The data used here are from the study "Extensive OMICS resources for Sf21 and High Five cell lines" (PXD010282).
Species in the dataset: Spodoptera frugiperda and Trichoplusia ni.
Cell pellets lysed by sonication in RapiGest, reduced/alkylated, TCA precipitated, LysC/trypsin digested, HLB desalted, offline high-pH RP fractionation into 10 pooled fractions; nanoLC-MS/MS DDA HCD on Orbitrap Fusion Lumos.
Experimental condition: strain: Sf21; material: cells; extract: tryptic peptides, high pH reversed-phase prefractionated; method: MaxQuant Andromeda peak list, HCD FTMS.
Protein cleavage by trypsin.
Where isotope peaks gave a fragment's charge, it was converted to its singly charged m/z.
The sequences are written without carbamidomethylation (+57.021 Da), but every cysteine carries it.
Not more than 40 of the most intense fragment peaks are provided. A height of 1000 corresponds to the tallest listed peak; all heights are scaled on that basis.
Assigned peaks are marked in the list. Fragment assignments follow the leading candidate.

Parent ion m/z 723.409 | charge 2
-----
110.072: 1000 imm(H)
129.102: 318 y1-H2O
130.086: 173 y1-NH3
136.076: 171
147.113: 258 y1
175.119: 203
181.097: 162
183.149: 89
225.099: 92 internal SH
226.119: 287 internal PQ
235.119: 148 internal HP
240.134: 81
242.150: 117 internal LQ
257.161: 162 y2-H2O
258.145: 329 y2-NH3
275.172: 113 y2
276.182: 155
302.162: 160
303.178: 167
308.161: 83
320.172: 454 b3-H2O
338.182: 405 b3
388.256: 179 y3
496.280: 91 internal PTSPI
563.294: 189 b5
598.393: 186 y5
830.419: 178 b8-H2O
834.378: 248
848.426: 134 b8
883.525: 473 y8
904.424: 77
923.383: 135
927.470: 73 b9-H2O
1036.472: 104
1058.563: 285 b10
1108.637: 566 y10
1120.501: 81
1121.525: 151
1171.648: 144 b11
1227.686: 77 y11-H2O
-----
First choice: ISHPQPTSPILQK
Estimated confidence: confident, 99%
Calculated monoisotopic mass: 1444.8038 Da; Share of listed intensity explained: 76%; Bonds covered: 6 of 12; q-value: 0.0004; Observed mass: 1444.803 Da; Residues whose order the peaks leave open: I1-H3, P4-Q5, P6-S8, P9-I10